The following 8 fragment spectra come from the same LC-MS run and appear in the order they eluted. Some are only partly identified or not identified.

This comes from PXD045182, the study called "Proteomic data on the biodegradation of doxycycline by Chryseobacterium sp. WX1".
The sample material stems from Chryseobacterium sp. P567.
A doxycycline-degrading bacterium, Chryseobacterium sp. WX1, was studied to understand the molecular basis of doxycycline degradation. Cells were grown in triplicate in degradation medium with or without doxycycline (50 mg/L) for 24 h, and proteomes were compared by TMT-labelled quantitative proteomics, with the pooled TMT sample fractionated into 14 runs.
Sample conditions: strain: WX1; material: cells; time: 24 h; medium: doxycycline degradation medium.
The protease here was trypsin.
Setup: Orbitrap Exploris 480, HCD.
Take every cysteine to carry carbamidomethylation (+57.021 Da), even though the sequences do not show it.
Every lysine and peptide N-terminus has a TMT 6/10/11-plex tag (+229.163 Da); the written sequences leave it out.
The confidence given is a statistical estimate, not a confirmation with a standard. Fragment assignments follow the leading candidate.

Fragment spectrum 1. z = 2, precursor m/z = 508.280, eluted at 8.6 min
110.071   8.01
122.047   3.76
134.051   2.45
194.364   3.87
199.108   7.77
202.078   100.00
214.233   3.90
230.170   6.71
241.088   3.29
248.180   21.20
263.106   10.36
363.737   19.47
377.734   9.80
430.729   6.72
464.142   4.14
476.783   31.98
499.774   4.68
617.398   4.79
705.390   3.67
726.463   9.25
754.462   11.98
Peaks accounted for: no ion series assigned
Best hit: none found

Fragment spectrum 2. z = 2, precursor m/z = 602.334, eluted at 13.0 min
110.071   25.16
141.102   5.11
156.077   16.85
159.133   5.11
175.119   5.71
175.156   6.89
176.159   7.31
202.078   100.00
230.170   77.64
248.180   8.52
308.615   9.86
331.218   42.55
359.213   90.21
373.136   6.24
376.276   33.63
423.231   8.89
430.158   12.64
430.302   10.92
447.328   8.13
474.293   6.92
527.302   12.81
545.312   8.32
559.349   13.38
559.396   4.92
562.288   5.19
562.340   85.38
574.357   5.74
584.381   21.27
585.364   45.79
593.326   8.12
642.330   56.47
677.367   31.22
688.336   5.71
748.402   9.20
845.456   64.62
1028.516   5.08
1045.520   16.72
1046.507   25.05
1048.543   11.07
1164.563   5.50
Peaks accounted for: 230.170 = tag ion, 331.218 = a1, 359.213 = b1, 373.136 = ADGE internal, 376.276 = y1, 423.231 = y6^2, 527.302 = b3, 545.312 = y3-17, 562.340 = y3, 593.326 = prec-18^2, 642.330 = b4, 677.367 = y4, 748.402 = y5, 845.456 = y6
Best hit: EPADGEK 80%; something else 20%

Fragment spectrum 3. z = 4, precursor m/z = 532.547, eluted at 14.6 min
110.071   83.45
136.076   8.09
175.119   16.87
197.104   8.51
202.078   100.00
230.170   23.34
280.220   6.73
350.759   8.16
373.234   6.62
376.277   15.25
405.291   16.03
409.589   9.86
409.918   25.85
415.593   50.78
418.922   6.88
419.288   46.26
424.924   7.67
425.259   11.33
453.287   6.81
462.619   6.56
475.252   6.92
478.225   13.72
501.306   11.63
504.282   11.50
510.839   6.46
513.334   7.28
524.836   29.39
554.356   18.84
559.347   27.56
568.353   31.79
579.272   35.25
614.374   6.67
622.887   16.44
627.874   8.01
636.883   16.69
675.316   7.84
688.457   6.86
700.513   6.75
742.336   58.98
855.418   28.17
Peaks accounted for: no ion series assigned
Best hit: not identified

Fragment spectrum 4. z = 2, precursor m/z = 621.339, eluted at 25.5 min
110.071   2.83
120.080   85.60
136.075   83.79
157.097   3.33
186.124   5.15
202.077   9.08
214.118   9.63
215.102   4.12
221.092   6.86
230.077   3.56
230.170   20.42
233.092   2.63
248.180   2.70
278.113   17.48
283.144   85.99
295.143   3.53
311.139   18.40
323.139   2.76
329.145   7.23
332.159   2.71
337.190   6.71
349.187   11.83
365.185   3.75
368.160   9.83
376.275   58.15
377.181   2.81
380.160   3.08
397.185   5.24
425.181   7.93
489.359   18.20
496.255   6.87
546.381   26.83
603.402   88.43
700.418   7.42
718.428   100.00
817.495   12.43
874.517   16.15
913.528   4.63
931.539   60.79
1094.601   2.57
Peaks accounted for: no ion series assigned
Best hit: none found

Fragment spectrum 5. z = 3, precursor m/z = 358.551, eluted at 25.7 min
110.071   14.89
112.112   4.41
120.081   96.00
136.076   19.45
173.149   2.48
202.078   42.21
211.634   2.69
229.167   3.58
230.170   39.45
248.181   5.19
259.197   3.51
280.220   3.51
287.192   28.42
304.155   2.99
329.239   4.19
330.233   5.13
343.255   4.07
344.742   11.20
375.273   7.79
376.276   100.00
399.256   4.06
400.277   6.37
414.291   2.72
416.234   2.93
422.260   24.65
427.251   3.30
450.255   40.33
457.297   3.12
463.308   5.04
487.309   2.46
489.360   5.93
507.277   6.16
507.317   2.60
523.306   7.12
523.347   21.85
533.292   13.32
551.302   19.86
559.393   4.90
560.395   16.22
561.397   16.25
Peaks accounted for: no ion series assigned
Best hit: unidentified

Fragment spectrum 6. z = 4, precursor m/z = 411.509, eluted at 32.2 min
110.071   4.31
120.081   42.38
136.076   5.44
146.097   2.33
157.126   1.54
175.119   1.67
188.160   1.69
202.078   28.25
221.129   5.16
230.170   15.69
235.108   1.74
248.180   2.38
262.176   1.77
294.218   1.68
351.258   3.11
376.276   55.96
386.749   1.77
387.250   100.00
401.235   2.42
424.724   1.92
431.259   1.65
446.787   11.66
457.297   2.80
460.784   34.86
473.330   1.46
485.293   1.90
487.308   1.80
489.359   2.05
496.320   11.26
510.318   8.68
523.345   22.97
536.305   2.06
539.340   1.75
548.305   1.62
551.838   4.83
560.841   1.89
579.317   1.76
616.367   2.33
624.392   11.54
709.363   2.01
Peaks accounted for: 120.081 = F immonium, 230.170 = tag ion, 262.176 = y2^2, 294.218 = b1^2, 376.276 = y1, 387.250 = b3^2, 460.784 = b4^2, 510.318 = b5^2, 523.345 = y2, 551.838 = b6-18^2, 560.841 = b6^2, 624.392 = y3
Best hit: KADFVTFK 90%

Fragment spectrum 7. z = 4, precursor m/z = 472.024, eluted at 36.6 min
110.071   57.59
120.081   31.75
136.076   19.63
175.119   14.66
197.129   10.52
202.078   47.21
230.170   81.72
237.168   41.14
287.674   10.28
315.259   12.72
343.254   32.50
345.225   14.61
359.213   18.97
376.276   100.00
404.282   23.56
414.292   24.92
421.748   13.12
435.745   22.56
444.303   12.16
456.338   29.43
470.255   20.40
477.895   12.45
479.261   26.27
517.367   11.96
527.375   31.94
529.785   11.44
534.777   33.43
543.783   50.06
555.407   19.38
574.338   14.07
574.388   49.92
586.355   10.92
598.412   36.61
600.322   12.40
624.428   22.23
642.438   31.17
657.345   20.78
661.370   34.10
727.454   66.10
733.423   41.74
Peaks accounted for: 110.071 = H immonium, 120.081 = F immonium, 197.129 = VP internal, 230.170 = tag ion, 237.168 = y2^2, 315.259 = a1, 343.254 = b1, 376.276 = y1, 435.745 = b5^2, 470.255 = b6-18^2, 479.261 = b6^2, 534.777 = b7-18^2, 543.783 = b7^2, 586.355 = b3, 600.322 = b8^2, 657.345 = b9^2, 733.423 = b4
Best hit: IGWFHSEINVPK 99%

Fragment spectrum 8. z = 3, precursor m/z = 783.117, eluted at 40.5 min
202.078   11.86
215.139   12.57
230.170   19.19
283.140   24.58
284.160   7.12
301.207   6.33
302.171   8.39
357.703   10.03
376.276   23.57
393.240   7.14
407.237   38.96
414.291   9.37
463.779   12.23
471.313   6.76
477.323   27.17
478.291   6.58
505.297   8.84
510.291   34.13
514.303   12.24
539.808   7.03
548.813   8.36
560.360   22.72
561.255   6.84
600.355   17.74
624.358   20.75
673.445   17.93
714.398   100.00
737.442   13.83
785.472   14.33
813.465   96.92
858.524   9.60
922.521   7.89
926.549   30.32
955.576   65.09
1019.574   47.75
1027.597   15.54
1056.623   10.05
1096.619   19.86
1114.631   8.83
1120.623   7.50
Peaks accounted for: 215.139 = LT internal, 230.170 = tag ion, 283.140 = PGQ internal, 284.160 = LTS-18 internal, 301.207 = b1, 302.171 = LTS internal, 376.276 = y1, 414.291 = b2, 471.313 = b3, 477.323 = y2, 478.291 = y7-64^2, 510.291 = y7^2, 560.360 = y3-64, 600.355 = b4, 624.358 = y3, 673.445 = y4-64, 714.398 = b5, 737.442 = y4, 785.472 = a6, 813.465 = b6, 858.524 = y6-64, 922.521 = y6, 926.549 = b7, 955.576 = y7-64, 1019.574 = y7, 1027.597 = b8, 1056.623 = y8-64, 1096.619 = b9-18, 1114.631 = b9, 1120.623 = y8
Best hit: ALGENVLTSLTPGQLM(+15.99)TK 98%